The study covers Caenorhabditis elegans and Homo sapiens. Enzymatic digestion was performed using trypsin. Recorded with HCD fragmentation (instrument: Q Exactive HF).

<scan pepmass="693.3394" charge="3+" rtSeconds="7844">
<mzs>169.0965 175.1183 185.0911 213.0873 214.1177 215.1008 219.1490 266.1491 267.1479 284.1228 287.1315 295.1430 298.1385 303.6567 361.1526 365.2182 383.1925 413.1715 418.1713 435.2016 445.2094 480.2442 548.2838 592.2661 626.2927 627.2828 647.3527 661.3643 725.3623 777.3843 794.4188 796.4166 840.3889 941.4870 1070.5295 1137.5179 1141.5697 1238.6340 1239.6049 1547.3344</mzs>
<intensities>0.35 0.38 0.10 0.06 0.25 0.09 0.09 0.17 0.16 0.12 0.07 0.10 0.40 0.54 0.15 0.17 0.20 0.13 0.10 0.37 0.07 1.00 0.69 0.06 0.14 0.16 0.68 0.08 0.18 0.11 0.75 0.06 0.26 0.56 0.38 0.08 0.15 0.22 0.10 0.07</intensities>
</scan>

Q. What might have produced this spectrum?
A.
1) VNM(+15.99)PPAVDPAEFFVLMER [very high, 99%]

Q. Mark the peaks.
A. y1 at 175.12, y3 at 435.20, y4 at 548.28, y5 at 647.35, y6 at 794.42, y7 at 941.49, y8 at 1070.53, y9 at 1141.57, b2 at 214.12, b3 at 361.15, b6 at 626.29, b7 at 725.36, b8 at 840.39, b11 at 1137.52, y2-NH3 at 287.13, y3-NH3 at 418.17, b7-CH4SO at 661.36, internal PA at 169.10, internal DP-CO at 185.09, internal DP at 213.09, internal VD at 215.10, internal PPA at 266.15, internal FF-CO at 267.15, internal DPA at 284.12, internal FF at 295.14, internal PAE at 298.14, internal PPAV at 365.22, internal PAVD at 383.19, internal PAEF at 445.21, internal PPAVD at 480.24

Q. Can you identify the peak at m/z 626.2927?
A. You are looking at b6 at m/z 626.2927, which corresponds to the first 6 residues (VNMPPA), charge 1+.

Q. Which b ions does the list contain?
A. b2, b3, b6, b7, b8 and b11.

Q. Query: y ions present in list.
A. y1, y3, y4, y5, y6, y7, y8 and y9.

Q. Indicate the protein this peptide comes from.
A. Small ribosomal subunit protein mS26 (MRPS26, Q9BYN8, Homo sapiens), residues 42 to 59.